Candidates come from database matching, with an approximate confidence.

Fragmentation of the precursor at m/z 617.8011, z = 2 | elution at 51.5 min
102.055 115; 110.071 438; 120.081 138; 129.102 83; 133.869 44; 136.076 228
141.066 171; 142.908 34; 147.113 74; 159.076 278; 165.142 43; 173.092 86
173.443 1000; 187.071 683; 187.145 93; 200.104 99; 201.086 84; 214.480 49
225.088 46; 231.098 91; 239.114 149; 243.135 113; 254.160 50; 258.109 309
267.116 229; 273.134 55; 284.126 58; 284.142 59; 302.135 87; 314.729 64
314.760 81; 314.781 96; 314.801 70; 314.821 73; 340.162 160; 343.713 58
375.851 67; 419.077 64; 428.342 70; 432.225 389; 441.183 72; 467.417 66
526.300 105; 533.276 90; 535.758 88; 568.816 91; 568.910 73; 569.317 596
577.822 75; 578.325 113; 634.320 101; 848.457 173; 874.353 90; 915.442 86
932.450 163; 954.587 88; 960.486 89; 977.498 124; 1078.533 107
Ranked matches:
  GEAETITTHYL, 0.99
Monoisotopic mass: 1233.5877 Da; Precursor mass error: -0.1 ppm; Cleavages seen: 6 of 10; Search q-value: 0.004
What each peak is: Imm-E (102.055), Imm-H (110.071), Imm-Y (136.076), a2 (159.076), b2 (187.071), b3 (258.109), int. AET-H2O (284.126), int. AET (302.135), int. TTH (340.162), y3 (432.225), y4 (533.276), y5 (634.320), y7 (848.457), y8 (977.498)

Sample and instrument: Taxon: Homo sapiens. Prep note: protease digestion skipped. For these measurements the instrument was Orbitrap Fusion.